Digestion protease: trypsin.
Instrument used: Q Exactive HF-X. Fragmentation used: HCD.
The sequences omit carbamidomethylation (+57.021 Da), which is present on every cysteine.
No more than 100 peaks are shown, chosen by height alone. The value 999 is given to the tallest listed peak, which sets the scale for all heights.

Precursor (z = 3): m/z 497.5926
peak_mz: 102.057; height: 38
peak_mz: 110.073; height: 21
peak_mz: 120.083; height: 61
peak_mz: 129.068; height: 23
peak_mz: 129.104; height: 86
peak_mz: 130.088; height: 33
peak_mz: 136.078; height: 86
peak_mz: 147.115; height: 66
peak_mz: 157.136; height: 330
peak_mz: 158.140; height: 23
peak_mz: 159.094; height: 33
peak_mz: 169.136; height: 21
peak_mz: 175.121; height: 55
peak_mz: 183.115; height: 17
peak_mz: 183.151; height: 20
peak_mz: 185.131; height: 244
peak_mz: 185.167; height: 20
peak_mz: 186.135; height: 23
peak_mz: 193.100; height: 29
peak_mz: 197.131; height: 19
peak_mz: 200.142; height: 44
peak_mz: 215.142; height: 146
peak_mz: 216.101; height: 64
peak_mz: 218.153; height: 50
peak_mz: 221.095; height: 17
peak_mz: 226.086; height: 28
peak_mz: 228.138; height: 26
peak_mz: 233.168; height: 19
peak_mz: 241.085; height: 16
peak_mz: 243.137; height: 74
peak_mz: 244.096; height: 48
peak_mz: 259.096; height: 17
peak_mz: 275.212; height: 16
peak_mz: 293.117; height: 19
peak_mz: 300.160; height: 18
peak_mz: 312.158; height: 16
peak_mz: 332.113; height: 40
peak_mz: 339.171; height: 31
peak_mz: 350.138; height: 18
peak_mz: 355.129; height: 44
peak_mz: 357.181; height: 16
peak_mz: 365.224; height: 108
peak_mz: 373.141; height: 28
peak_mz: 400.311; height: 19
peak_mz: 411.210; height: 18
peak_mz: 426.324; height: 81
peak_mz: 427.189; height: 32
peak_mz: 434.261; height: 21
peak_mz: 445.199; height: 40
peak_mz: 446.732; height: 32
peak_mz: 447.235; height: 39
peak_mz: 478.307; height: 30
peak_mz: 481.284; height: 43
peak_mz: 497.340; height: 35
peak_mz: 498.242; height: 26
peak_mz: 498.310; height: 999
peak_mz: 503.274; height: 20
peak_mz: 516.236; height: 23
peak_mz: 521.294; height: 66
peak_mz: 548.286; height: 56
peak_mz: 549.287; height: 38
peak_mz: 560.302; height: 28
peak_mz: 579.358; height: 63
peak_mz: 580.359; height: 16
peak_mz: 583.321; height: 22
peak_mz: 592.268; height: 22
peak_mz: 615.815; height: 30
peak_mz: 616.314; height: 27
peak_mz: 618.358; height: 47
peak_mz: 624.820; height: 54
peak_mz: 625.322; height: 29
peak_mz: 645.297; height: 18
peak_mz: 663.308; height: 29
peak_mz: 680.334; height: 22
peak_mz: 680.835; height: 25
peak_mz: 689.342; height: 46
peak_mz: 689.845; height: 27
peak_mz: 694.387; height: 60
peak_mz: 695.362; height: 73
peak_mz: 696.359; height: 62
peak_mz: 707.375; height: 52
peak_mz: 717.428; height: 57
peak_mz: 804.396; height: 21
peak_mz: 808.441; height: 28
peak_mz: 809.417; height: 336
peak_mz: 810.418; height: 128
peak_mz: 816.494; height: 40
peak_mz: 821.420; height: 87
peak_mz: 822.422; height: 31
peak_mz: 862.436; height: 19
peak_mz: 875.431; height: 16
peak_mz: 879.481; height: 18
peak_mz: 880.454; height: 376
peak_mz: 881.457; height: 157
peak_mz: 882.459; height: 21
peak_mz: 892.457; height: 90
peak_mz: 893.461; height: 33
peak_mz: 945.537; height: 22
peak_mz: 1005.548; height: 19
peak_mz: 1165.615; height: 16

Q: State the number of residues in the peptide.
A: 12 residues in total.

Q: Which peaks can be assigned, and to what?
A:
215.142: a2
892.457: y7
821.420: y6
243.137: b2
521.294: y4
175.121: y1
624.820: y10^2+
707.375: y5
689.342: y11^2+
102.057: E immonium
893.461: y7 M+1
159.094: W immonium
446.732: y7^2+
822.422: y6 M+1
615.815: y10-H2O^2+
625.322: y10^2+ M+1
560.302: y9^2+
689.845: y11^2+ M+1
616.314: y10-H2O^2+ M+1
680.835: y11-NH3^2+
680.334: y11-H2O^2+
804.396: y6-NH3
434.261: y3
503.274: y8^2+
1005.548: y8
411.210: y6^2+
875.431: y7-NH3

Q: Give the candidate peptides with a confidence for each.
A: IEENLANWSMKR
Certainty: 99%
Alternative assignments: none
Further peaks fit a co-eluting peptide: IAIFTGTNR [z=2] - b2 185.131, y4 447.235, y5 548.286, y7 808.441, y8 879.481